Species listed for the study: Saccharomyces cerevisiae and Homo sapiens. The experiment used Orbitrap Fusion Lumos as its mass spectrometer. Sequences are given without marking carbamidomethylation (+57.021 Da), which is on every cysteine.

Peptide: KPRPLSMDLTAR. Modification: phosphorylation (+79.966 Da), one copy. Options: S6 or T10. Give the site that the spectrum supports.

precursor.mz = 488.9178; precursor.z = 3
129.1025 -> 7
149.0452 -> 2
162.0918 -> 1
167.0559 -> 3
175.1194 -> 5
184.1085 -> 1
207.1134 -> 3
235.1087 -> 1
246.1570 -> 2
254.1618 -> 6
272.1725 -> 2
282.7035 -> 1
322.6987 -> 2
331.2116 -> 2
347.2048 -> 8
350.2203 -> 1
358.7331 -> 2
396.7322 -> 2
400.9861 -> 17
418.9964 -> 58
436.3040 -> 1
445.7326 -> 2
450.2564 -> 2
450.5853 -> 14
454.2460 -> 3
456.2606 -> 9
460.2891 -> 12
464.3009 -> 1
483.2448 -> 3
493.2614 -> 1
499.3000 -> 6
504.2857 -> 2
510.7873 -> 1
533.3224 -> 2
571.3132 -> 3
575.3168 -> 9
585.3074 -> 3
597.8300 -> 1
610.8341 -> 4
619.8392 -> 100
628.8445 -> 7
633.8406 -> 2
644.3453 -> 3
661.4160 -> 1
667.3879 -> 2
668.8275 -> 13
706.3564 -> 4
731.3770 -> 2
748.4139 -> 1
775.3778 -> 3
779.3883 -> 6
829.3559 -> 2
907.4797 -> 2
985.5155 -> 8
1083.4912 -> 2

Judged by y3 at 347.2048, y4 at 460.2891 and y5 at 575.3168, the fit is to S6 and not to T10. It sits on S6: KPRPLS[+79.9663]MDLTAR.

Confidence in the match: 0.99
Explained peaks:
- 175.1194: y1
- 246.1570: y2
- 254.1618: internal PR
- 331.2116: b6-98^2
- 347.2048: y3
- 396.7322: b7-98^2
- 454.2460: b8-98^2
- 456.2606: parent-98^3
- 460.2891: y4
- 464.3009: internal PRPL
- 483.2448: parent-17^3
- 493.2614: y9-98^2
- 510.7873: b9-98^2
- 571.3132: y10-98^2
- 575.3168: y5
- 619.8392: y11-98^2
- 661.4160: b6-98
- 668.8275: y11^2
- 706.3564: y6
- 775.3778: y7-98
- 907.4797: b8-98
- 985.5155: y9-98
- 1083.4912: y9